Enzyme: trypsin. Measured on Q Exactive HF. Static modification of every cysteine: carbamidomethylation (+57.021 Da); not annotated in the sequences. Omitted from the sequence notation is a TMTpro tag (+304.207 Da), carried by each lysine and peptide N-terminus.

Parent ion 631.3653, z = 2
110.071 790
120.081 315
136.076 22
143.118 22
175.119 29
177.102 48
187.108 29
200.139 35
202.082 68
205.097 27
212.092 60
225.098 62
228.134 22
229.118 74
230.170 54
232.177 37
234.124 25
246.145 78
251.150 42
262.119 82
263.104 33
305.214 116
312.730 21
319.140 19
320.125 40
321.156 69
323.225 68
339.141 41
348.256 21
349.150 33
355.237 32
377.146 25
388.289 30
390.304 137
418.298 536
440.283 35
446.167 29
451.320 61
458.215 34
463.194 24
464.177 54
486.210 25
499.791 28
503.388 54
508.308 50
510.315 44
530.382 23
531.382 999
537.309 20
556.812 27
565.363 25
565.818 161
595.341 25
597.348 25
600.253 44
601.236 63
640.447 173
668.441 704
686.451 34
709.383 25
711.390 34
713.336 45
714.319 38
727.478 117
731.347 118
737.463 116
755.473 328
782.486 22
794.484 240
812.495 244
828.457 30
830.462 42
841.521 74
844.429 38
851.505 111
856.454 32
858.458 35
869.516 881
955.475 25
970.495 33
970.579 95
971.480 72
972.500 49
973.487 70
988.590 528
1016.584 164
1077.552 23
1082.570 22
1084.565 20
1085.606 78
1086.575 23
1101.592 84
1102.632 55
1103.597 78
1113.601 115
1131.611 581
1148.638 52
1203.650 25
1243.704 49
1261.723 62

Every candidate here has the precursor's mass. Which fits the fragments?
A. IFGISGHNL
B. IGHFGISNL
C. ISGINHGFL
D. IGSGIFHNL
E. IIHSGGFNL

Answer: E
Counting the matched b and y ions gives 6 for A, 5 for B, 3 for C, 5 for D and 11 for E.

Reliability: 0.99
Marked peaks: y2 = 246.145; y7 = 731.347; y8 = 844.429; b1 = 418.298; b2 = 531.382; b3 = 668.441; b4 = 755.473; b5 = 812.495; b6 = 869.516; b7 = 1016.584; b8(2+) = 565.818; y2-H2O = 228.134; y2-NH3 = 229.118; y7-H2O = 713.336; y7-NH3 = 714.319; b4-H2O = 737.463; b5-H2O = 794.484; b6-H2O = 851.505; b7-H2O(2+) = 499.791; b8-NH3 = 1113.601; b8-H2O(2+) = 556.812; a1 = 390.304; a2 = 503.388; a3 = 640.447; a4 = 727.478; a6 = 841.521; a7 = 988.590; p = 1261.723; int. GF-CO = 177.102; int. SGG = 202.082; int. GF = 205.097; int. HS = 225.098; int. FN-CO = 234.124; int. IH = 251.150; int. FN = 262.119; int. GFN = 319.140; int. HSGG = 339.141; int. SGGF = 349.150; imm H = 110.071; imm F = 120.081; tag ion = 305.214